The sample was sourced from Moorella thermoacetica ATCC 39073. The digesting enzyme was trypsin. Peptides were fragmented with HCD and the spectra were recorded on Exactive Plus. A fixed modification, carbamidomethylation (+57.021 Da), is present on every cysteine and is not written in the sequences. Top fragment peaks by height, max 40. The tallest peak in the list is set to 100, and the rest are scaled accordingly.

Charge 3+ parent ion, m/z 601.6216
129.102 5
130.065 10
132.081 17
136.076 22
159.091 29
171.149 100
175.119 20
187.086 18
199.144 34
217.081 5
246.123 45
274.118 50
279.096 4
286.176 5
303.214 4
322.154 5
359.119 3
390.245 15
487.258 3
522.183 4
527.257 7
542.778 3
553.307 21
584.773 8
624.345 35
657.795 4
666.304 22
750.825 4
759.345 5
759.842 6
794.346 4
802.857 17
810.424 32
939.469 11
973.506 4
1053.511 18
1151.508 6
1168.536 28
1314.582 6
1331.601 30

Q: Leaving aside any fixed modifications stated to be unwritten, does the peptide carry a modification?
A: None.

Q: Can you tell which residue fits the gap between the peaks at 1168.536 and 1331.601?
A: With a residue mass of 163.063, tyrosine (Y) matches the gap of 163.065.

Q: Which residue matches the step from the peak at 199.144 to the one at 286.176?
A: Gap: 87.032 | Match: serine (S) | Residue mass: 87.032

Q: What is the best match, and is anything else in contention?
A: VVSWYDNEWAYSKR 0.99

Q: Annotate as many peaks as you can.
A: 136.076 [imm. Y] | 159.091 [imm. W] | 171.149 [a2] | 175.119 [y1] | 199.144 [b2] | 246.123 [internal-SW-28] | 274.118 [internal-SW] | 279.096 [internal-YD] | 286.176 [b3] | 303.214 [y2] | 359.119 [internal-DNE] | 390.245 [y3] | 522.183 [internal-YDNE] | 527.257 [y8^2] | 553.307 [y4] | 584.773 [y9^2] | 624.345 [y5] | 657.795 [y10-17^2] | 666.304 [y10^2] | 750.825 [y11-17^2] | 759.345 [y11^2] | 759.842 [y11^2+i] | 794.346 [y12-17^2] | 802.857 [y12^2] | 810.424 [y6] | 939.469 [y7] | 1053.511 [y8] | 1151.508 [y9-17] | 1168.536 [y9] | 1314.582 [y10-17] | 1331.601 [y10]

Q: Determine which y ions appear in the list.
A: y1, y2, y3, y4, y5, y6, y7, y8, y9, y10, y11 and y12.

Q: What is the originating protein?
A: Glyceraldehyde-3-phosphate dehydrogenase (Moth_0262, Q2RLU2), residues 309 to 322 (shared; other genes: 1).

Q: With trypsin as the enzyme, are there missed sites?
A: 1, after K13.

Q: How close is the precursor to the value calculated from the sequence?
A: Theoretical m/z 601.6214; mass error +0.3 ppm.